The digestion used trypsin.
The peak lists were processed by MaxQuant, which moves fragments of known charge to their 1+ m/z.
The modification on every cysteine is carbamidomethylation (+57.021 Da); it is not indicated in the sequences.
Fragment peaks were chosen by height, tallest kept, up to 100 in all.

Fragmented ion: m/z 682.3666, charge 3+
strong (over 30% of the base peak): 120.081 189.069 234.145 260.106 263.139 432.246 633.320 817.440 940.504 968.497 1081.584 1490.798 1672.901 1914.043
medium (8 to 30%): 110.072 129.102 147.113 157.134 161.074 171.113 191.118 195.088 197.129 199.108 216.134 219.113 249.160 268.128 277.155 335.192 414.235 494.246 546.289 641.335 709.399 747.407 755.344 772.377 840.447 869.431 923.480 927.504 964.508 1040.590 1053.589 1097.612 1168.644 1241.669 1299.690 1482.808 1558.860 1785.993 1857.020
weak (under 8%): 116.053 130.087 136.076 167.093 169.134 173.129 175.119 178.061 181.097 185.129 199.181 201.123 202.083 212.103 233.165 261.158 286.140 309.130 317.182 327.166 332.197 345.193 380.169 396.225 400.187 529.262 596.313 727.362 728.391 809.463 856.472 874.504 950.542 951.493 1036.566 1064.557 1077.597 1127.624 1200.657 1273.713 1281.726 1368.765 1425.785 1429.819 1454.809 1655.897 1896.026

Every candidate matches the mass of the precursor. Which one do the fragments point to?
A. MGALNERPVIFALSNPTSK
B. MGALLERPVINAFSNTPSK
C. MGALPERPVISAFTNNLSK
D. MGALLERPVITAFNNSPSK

It's A: MGALNERPVIFALSNPTSK.

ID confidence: 99%
Identified fragments:
147.113 → y1
234.145 → y2
335.192 → y3
432.246 → y4
546.289 → y5
633.320 → y6
817.440 → y8
964.508 → y9
1077.597 → y10
1273.713 → y12
1429.819 → y13
1558.860 → y14
1672.901 → y15
1785.993 → y16
1857.020 → y17
1914.043 → y18
189.069 → b2
260.106 → b3
772.377 → b7
869.431 → b8
968.497 → b9
1081.584 → b10
1299.690 → b12
129.102 → y1-H2O
130.087 → y1-NH3
216.134 → y2-H2O
317.182 → y3-H2O
414.235 → y4-H2O
529.262 → y5-NH3
728.391 → y7-H2O
1896.026 → y18-H2O
755.344 → b7-NH3
1064.557 → b10-NH3
161.074 → a2
940.504 → a9
1053.589 → a10
157.134 → AL-CO internal
169.134 → PV-CO internal
171.113 → PT-CO internal
173.129 → LS-CO internal
181.097 → PT-H2O internal
185.129 → AL internal
191.118 → FA-CO internal
197.129 → PV internal
199.108 → PT internal
201.123 → LS internal
202.083 → SN internal
212.103 → NP internal
219.113 → FA internal
233.165 → IF-CO internal
261.158 → IF internal
268.128 → PTS-H2O internal
286.140 → PTS internal
332.197 → IFA internal
120.081 → F immonium